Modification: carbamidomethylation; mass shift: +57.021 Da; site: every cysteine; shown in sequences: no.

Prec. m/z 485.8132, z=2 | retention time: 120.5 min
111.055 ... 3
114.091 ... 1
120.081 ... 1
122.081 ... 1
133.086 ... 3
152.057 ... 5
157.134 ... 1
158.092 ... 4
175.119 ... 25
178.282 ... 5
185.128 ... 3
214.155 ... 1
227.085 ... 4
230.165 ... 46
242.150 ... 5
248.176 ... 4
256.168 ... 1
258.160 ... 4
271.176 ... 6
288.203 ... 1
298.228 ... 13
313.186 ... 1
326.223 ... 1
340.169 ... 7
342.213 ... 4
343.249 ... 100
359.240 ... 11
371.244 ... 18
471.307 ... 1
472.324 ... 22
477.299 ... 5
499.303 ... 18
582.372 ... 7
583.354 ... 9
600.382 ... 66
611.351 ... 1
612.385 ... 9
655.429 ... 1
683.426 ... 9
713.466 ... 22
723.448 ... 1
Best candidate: KKNQALLR
Chance of being right: 60%
Alternative assignments: QRLTAILR 5%; anything else 35%
The evidence is split between these peptides.
Matched peaks for the first candidate:
y1	175.119
y2	288.203
y4	472.324
y5	600.382
b3	371.244
b4	499.303
b6	683.426
b6(2+)	342.213
y1-NH3	158.092
y2-NH3	271.176
y5-NH3	583.354
a3	343.249
a4	471.307
a6	655.429
prec-NH3(2+)	477.299
int. AL-CO	157.134
int. AL	185.128
int. QAL	313.186

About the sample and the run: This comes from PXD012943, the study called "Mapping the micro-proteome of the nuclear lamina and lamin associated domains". The biological source of the sample is Mus musculus. Proteins were proteolysed with trypsin. The instrument in this experiment was LTQ Orbitrap; ions were fragmented by HCD.